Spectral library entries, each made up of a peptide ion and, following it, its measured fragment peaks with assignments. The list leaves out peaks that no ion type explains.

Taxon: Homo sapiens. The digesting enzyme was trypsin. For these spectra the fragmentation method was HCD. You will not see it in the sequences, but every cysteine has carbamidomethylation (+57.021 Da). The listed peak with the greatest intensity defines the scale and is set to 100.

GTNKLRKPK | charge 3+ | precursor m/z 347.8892
74.0605 22 y1²⁺
84.0812 58 K-NH3 immonium
87.0557 10 N immonium
101.1076 3 K immonium
112.0870 3 R-NH3 immonium
129.1021 50 y1-H2O
130.0860 5 y1-NH3
131.0814 47 a2
141.0655 11 b2-H2O
147.1127 4 y1
159.0761 21 b2
226.1547 8 y2-H2O
243.1451 4 internal NK
244.1651 11 y2
295.1991 2 y7³⁺
321.2257 9 y5²⁺
328.8812 30 y8³⁺
341.8849 100 precursor-H2O³⁺
376.7602 6 y6-NH3²⁺
385.2729 21 y6²⁺
390.7441 3 b7-H2O²⁺
398.2869 3 internal KLR
399.7502 10 b7²⁺
433.7827 31 y7-NH3²⁺
439.2720 6 b8-H2O²⁺
439.7659 3 b8-NH3²⁺
442.2945 91 y7²⁺
448.2764 19 b8²⁺
483.8126 5 y8-H2O²⁺
484.3082 6 y8-NH3²⁺
492.8178 11 y8²⁺
528.3604 3 y4
641.4442 12 y5
798.4902 2 b7
Confidence in the match: secure, 99%

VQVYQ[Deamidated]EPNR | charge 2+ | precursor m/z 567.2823
136.0754 4 Y immonium
175.1190 4 y1
200.1389 6 a2
211.1074 18 b2-NH3
228.1340 67 b2
235.1434 2 internal VY-CO
263.1380 2 internal VY
293.1122 2 internal YQ[Deamidated]
327.2024 12 b3
369.1883 6 y3-NH3
386.2138 21 y3
404.1841 1 y6²⁺
497.2446 2 y4-H2O
508.7432 9 y8-H2O²⁺
515.2565 17 y4
626.2847 2 y5-H2O
644.2986 20 y5
807.3622 66 y6
889.4114 2 y7-NH3
906.4307 100 y7
1017.4626 11 y8-NH3
1034.4851 2 y8
Confidence in the match: secure, 99%

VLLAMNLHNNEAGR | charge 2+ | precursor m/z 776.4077
110.0717 24 H immonium
175.1189 29 y1
185.1282 5 internal LA
185.1647 50 a2
199.1796 5 internal LL-CO
213.1598 68 b2
227.1753 4 internal LL
232.1407 7 y2
246.0909 3 internal MN
298.2125 11 internal LLA
303.1782 21 y3
317.1288 5 internal AMN
326.2438 37 b3
369.2845 5 a4
397.2790 22 b4
399.1852 12 y7²⁺
430.2126 11 internal LAMN
432.2217 6 y4
455.7318 5 y8²⁺
512.7537 13 y9²⁺
546.2654 21 y5
569.7562 5 y10-NH3²⁺
578.2729 42 y10²⁺
613.7879 34 y11²⁺
642.3638 12 b6
643.2761 5 y6-NH3
660.3056 57 y6
670.3318 51 y12²⁺
726.8708 12 y13²⁺
755.4398 11 b7
767.8956 33 precursor-NH3²⁺
780.3386 5 y7-NH3
797.3643 100 y7
910.4497 38 y8
1007.4568 10 y9-NH3
1024.4907 65 y9
1138.5115 12 y10-NH3
1155.5312 72 y10
1226.5663 58 y11
1339.6543 35 y12
Confidence in the match: secure, 99%

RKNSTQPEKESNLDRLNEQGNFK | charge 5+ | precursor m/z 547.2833
199.1075 8 internal PE-CO
227.1023 9 internal PE
285.1606 7 b5-H2O²⁺
294.1658 3 b5²⁺
294.1807 7 y2
349.1901 3 b6-H2O²⁺
349.6811 5 b6-NH3²⁺
355.1969 3 internal PEK
358.1953 7 b6²⁺
399.2458 4 b3
400.2102 3 b10³⁺
408.2232 3 y3
465.2447 13 y4
471.2426 6 b8²⁺
484.2394 4 internal PEKE
486.2776 4 b4
535.2910 3 b9²⁺
543.6774 13 precursor-H2O⁵⁺
543.8760 37 precursor-NH3⁵⁺
544.0761 38 precursor-NH3⁵⁺ isotope
544.2758 23 precursor-NH3⁵⁺ 2nd isotope
544.4764 12 precursor-NH3⁵⁺ 3rd isotope
553.2909 5 y9²⁺
569.3143 5 b5-H2O
576.2762 4 y5-NH3
587.3248 5 b5
593.3051 5 y5
597.9703 6 y15³⁺
599.8110 4 b10²⁺
602.2911 3 y10-NH3²⁺
610.8033 18 y10²⁺
640.9839 3 y16³⁺
643.3259 4 b11²⁺
658.8317 3 y11-NH3²⁺
667.3442 22 y11²⁺
671.0162 3 b17³⁺
673.3348 100 y17³⁺
700.3474 4 b12²⁺
714.0281 6 b18³⁺
715.3834 16 b6
722.3455 3 y6
724.3667 11 y12²⁺
759.3755 4 y13-NH3²⁺
767.8828 21 y13²⁺
775.7220 4 b20³⁺
813.7345 5 b21³⁺
823.4002 3 y14-H2O²⁺
832.4037 17 y14²⁺
887.9410 3 y15-NH3²⁺
896.4516 19 y15²⁺
960.9724 9 y16²⁺
Confidence in the match: secure, 99%

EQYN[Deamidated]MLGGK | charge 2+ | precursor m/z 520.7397
84.0447 31 E-H2O immonium
84.0812 10 K-NH3 immonium
86.0968 26 L/I immonium
101.0712 1 Q immonium
102.0552 23 a1
104.0531 2 M immonium
129.1021 16 y1-H2O
130.0860 5 y1-NH3
136.0755 100 Y immonium
147.1125 13 y1
186.1230 2 y2-H2O
187.1071 2 y2-NH3
204.1340 13 y2
219.0796 4 internal N[Deamidated]M-CO
230.1128 3 a2
240.0974 46 b2-H2O
241.0813 4 b2-NH3
247.0740 4 internal N[Deamidated]M
258.1079 11 b2
261.1553 55 y3
279.0968 4 internal YN[Deamidated]
292.1281 1 internal QY
360.1572 1 internal N[Deamidated]ML
374.2392 42 y4
392.1887 4 y7²⁺
403.1592 5 b3-H2O
410.1377 4 internal YN[Deamidated]M
417.1761 1 internal N[Deamidated]MLG
505.2797 25 y5
518.1886 5 b4-H2O
538.1957 1 internal QYN[Deamidated]M
603.2845 1 y6-NH3
620.3061 60 y6
649.2302 1 b5-H2O
783.3687 41 y7
894.4031 5 y8-NH3
Confidence in the match: secure, 99%